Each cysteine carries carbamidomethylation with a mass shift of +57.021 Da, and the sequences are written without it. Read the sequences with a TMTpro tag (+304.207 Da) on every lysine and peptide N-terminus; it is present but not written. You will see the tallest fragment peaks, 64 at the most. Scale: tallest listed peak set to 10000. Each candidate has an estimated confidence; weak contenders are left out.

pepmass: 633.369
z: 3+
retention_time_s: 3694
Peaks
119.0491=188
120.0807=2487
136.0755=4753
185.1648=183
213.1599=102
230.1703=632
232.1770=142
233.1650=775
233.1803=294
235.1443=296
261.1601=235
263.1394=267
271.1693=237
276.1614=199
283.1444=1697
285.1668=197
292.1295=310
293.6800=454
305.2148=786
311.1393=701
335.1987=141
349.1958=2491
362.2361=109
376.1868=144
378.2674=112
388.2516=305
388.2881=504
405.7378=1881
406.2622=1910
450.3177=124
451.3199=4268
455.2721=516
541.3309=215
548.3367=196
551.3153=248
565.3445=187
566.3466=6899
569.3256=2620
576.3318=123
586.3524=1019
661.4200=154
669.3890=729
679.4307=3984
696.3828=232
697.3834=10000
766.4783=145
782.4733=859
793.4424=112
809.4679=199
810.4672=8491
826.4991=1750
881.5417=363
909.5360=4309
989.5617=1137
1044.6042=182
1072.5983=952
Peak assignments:
  451.3199 y1
  566.3466 y2
  679.4307 y3
  826.4991 y4
  989.5617 y5
  406.2622 b1
  569.3256 b2
  697.3834 b3
  810.4672 b4
  909.5360 b5
  1072.5983 b6
  548.3367 y2-H2O
  661.4200 y3-H2O
  809.4679 y4-NH3
  551.3153 b2-H2O
  793.4424 b4-NH3
  378.2674 a1
  541.3309 a2
  669.3890 a3
  782.4733 a4
  881.5417 a5
  1044.6042 a6
  185.1648 int(LV-CO)
  213.1599 int(LV)
  233.1650 int(FL-CO)
  235.1443 int(VY-CO)
  261.1601 int(FL)
  263.1394 int(VY)
  283.1444 int(YF-CO)
  292.1295 int(YQ)
  311.1393 int(YF)
  376.1868 int(FLD)
  120.0807 immonium F
  136.0755 immonium Y
  305.2148 intact tag
Proposed peptide: TYQLVYFLDK (99%)
Formula: C79[13C]14H142N14[15N]4O23
Theoretical neutral mass: 1897.0846 Da
Intensity explained: 86%
Bond coverage: 9 of 9
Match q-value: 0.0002
Organism: Mus musculus
Precursor neutral mass: 1897.085 Da

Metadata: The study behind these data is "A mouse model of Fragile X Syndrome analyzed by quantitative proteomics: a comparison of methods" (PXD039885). The sample was sourced from Mus musculus. The study compares seven quantitative proteomics strategies (label-free DDA, BoxCar, DIA, and several TMTpro methods including MS2, SPS-MS3, real-time search and complementary ion quantification) on cerebellum from wild type and Fmr1 knockout mice, a model of Fragile X Syndrome. Four biological replicates per genotype, each pooled from three mice, were prepared. In TMT runs all samples of both genotypes are multiplexed in one run. Cleaved with trypsin. Mass spectrometer: Orbitrap Eclipse. Fragmentation method: HCD.